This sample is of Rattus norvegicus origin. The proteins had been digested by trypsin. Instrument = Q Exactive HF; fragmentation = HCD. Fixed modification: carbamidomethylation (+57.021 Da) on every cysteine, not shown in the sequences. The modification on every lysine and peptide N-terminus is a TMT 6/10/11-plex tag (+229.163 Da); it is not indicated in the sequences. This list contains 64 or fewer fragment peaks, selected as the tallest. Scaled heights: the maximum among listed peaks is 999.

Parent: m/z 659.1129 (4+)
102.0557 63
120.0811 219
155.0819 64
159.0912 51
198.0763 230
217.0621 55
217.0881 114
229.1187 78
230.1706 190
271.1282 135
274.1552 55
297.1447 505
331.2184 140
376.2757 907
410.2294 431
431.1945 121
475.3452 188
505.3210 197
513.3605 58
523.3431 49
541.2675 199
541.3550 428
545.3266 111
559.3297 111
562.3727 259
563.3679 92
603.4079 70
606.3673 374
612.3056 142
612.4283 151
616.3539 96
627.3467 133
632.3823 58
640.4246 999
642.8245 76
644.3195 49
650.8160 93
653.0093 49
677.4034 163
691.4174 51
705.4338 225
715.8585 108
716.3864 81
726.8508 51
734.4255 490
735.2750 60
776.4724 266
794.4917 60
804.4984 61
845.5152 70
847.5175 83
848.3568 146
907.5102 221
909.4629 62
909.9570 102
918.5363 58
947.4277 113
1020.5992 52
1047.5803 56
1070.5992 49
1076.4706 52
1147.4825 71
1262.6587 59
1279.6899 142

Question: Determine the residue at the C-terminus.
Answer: Residue: lysine (K).

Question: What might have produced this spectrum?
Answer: TPLVPGFECSGIVEALGDSVK
Match probability: 99%
Not ruled out: none

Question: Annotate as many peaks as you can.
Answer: y1 376.2757 | y2 475.3452 | y3 562.3727 | y4 677.4034 | y5 734.4255 | y6 847.5175 | y7 918.5363 | y8 1047.5803 | b1 331.2184 | b3 541.3550 | b4 640.4246 | b6 794.4917 | b8 1070.5992 | b3-H2O 523.3431 | a3 513.3605 | a4 612.4283 | int. PG 155.0819 | int. VE 229.1187 | int. PGFE 431.1945 | immonium E 102.0557 | immonium F 120.0811 | intact tag 230.1706

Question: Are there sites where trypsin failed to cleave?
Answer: Missed cleavages: none.

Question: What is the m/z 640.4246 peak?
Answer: You are looking at b4 at m/z 640.4246, which corresponds to the first 4 residues (TPLV), charge 1+.

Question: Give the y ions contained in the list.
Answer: y1, y2, y3, y4, y5, y6, y7 and y8.

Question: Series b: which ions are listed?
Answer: b1, b3, b4, b6 and b8.